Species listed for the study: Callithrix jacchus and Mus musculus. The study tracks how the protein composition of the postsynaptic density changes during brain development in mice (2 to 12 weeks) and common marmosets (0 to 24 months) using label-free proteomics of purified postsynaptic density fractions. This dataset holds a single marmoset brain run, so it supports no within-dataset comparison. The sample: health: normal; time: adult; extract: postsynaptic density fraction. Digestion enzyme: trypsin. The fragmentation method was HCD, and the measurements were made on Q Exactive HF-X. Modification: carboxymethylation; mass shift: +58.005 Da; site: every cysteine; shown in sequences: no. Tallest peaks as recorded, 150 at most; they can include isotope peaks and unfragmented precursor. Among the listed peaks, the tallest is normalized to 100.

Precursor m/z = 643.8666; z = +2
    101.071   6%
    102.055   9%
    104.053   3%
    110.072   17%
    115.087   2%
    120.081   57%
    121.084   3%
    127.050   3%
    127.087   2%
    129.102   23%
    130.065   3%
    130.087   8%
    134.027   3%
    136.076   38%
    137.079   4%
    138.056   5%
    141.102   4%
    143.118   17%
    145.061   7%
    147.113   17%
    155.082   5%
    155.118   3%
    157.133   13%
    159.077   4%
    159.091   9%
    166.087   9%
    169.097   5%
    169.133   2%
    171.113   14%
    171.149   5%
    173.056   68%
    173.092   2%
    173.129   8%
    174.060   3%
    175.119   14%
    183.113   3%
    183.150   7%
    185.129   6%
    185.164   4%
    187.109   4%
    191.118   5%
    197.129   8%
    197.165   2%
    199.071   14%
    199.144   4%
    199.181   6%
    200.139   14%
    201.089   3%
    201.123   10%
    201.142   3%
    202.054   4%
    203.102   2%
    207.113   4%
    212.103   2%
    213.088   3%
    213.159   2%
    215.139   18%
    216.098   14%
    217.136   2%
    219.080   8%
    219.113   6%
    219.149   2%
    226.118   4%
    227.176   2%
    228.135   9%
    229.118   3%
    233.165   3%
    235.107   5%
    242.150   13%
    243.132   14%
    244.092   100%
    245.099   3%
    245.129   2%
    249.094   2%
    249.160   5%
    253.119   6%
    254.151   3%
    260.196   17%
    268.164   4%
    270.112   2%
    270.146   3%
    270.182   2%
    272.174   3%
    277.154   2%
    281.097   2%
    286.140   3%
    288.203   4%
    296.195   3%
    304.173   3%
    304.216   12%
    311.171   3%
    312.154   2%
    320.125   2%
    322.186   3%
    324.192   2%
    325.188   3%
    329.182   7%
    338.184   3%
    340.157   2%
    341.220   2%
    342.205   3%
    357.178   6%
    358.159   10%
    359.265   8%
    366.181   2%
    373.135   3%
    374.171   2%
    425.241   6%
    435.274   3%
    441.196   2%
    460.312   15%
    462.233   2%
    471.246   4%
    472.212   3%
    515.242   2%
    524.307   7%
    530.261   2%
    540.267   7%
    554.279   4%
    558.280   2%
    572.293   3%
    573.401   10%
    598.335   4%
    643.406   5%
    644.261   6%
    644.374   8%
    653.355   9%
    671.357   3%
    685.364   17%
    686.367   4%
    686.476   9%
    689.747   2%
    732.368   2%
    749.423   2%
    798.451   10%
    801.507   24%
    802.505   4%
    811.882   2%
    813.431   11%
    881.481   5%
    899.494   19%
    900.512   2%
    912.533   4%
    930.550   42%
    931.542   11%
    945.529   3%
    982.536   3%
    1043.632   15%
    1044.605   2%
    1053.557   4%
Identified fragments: immonium E = 102.055, y1-H2O = 129.102, y1-NH3 = 130.087, a2 = 145.061, y1 = 147.113, b2 = 173.056, b2+i = 174.060, a3 = 216.098, b3 = 244.092, y2 = 260.196, a4 = 329.182, DII internal = 342.205, b4 = 357.178, IED internal = 358.159, y3 = 359.265, y4 = 460.312, IEDI internal = 471.246, y5 = 573.401, y6 = 686.476, y7 = 801.507, y7+i = 802.505, y8-H2O = 912.533, y8 = 930.550, y9 = 1043.632
Possible sequences: {"DGAIEDIITVLK": 0.80, "DGAIEDIITVIK": 0.20}
The I/L forms fit the peaks equally well.
Probably mixed in: GLAM(+15.99)TLSYLFR, 2+, precursor 644.34. Ions: b2 = 171.113, y1 = 175.119, b3 = 242.150, y2 = 322.186, y4 = 598.335, y5 = 685.364, y6 = 798.451, y7 = 899.494